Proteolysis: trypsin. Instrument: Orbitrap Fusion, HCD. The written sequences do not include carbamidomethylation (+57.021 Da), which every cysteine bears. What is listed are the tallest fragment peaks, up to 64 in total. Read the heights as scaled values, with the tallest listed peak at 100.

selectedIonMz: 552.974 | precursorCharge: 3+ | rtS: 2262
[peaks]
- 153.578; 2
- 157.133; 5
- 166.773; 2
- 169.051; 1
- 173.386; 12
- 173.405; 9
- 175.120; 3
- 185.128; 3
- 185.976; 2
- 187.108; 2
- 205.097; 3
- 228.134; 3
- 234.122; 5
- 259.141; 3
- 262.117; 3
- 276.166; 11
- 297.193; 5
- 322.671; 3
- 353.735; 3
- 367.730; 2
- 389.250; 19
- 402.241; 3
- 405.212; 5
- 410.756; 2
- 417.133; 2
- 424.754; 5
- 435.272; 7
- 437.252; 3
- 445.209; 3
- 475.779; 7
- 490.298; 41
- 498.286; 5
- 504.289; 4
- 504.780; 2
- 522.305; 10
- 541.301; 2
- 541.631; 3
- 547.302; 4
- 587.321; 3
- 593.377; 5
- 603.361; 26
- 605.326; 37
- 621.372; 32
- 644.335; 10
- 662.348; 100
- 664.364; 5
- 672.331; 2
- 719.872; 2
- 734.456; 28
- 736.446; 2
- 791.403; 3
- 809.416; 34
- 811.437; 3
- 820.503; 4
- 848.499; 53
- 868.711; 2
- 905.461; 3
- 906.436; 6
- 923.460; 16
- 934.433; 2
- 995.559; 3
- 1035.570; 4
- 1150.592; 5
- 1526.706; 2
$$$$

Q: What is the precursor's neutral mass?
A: Computed: 1655.900 Da. Method: (m/z − 1.00728) × 3.

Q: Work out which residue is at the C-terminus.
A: Arginine, R.

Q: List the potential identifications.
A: ALIHSVINFGDTITR
Reliability: confident, 99%
Not ruled out: none

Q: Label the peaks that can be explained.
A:
662.348: y(6)+
848.499: b(8)+
490.298: y(4)+
605.326: y(5)+
809.416: y(7)+
621.372: b(6)+
734.456: b(7)+
603.361: b(6)-H2O+
389.250: y(3)+
923.460: y(8)+
276.166: y(2)+
522.305: b(5)+
644.335: y(6)-H2O+
435.272: b(4)+
906.436: y(8)-NH3+
405.212: y(7)++
234.122: internal NF-CO
498.286: b(9)++
593.377: a(6)+
157.133: a(2)+
1150.592: b(11)-NH3+
424.754: b(8)++
504.289: b(5)-H2O+
547.302: parent-NH3+++
820.503: a(8)+
1035.570: b(10)-NH3+
175.120: y(1)+
995.559: b(9)+
185.128: b(2)+
262.117: internal NF
587.321: y(5)-H2O+
437.252: internal IHSV
322.671: y(6)-H2O++
228.134: internal IN
791.403: y(7)-H2O+
205.097: internal FG
259.141: y(2)-NH3+
187.108: internal SV
367.730: b(7)++